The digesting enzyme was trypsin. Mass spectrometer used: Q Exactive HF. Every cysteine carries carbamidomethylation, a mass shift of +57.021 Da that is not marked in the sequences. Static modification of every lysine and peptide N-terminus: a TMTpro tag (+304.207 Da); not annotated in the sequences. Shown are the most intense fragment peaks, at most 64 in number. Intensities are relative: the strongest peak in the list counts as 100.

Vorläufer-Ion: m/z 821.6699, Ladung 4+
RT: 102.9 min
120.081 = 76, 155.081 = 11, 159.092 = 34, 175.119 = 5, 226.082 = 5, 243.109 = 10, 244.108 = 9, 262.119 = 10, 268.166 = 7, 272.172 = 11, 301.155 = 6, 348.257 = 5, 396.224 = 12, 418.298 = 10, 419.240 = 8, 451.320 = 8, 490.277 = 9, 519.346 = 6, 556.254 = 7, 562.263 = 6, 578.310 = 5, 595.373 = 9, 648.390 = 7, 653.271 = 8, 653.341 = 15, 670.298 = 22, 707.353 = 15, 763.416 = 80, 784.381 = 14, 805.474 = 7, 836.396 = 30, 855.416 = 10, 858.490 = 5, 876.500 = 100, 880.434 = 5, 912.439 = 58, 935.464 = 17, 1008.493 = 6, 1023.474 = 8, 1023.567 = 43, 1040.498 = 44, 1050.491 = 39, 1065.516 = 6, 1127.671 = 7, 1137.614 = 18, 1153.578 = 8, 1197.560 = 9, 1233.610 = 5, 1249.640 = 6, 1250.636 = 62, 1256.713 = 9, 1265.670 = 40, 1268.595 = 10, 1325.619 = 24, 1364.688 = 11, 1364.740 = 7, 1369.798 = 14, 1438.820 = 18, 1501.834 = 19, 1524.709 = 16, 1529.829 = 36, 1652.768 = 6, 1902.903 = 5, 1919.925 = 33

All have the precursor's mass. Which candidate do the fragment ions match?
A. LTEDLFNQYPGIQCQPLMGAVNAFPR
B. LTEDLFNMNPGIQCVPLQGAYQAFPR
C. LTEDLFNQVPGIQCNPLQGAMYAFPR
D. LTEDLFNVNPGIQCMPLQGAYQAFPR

Answer: C

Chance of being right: 99%
Peak annotations:
175.119: y1
272.172: y2
419.240: y3
490.277: y4
653.341: y5
784.381: y6
855.416: y7
912.439: y8
1040.498: y9
1153.578: y10
1250.636: y11
1364.688: y12
1524.709: y13
1652.768: y14
1919.925: y17
418.298: b1
519.346: b2
648.390: b3
763.416: b4
876.500: b5
1023.567: b6
1137.614: b7
1265.670: b8
1364.740: b9
1023.474: y9-NH3
1233.610: y11-NH3
1902.903: y17-NH3
1065.516: y19-NH3(2+)
858.490: b5-H2O
155.081: PG internal
243.109: NQ internal
262.119: FN internal
268.166: PGI internal
396.224: PGIQ internal
556.254: PGIQC internal
670.298: PGIQCN internal
120.081: immonium F